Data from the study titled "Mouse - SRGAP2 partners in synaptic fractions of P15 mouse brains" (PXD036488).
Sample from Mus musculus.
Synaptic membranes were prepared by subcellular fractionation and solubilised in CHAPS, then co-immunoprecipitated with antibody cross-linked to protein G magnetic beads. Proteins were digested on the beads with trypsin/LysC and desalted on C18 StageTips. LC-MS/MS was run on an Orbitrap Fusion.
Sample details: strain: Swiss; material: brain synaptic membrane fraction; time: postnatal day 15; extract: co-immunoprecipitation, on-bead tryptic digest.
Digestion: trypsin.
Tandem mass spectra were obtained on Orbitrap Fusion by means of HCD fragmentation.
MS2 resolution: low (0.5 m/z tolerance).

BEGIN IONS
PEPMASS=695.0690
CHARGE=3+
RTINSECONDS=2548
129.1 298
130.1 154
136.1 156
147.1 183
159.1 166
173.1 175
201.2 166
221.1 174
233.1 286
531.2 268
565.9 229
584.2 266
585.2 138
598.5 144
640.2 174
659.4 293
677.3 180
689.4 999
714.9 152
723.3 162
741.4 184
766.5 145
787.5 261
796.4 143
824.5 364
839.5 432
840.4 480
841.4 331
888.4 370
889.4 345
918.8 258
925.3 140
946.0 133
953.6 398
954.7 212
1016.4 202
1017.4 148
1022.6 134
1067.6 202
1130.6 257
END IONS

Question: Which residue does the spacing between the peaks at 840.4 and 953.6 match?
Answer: The step is 113.2; leucine or isoleucine (L/I) has residue mass 113.1 and matches it.

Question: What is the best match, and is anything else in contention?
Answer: SIARVLTVINQTQKENLR, 0.99

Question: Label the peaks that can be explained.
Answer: 173.1 a2; 201.2 b2; 531.2 y4; 565.9 y9++; 598.5 b11++; 659.4 y5; 689.4 precursor-H2O+++; 723.3 b7-H2O; 741.4 b7; 787.5 y6; 840.4 b8; 841.4 b8 isotope; 888.4 y7; 946.0 b17-H2O++; 953.6 b9; 954.7 b9 isotope; 1016.4 y8; 1017.4 y8 isotope; 1067.6 b10; 1130.6 y9

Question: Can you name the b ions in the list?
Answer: b2, b7, b8, b9, b10 and b11.

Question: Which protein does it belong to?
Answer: Large ribosomal subunit protein uL29 (Rpl35, Q6ZWV7), residues 53 to 70.

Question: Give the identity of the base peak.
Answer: The ion precursor-H2O+++ gives the peak at m/z 689.4; it corresponds to the whole peptide after loss of water.